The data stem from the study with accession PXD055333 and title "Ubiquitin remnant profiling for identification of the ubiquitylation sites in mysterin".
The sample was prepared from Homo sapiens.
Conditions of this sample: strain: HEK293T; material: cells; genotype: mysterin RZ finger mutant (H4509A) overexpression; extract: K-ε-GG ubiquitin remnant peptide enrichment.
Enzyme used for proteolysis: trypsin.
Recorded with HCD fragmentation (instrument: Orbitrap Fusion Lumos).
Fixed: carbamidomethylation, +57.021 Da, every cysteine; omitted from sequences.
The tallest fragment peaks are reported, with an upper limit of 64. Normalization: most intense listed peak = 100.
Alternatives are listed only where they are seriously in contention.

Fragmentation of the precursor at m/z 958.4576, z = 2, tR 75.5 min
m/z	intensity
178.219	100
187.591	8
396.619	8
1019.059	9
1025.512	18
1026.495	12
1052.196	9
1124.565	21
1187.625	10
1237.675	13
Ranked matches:
1) STACQMLVCYAK(gg)ELK [tentative]
2) STACQMLVCYAKELK(gg) [speculative]
Too few site-determining ions to place the modification firmly.
Fragment assignments under the best match: 1025.51 [y7]; 1124.57 [y8]; 1237.68 [y9]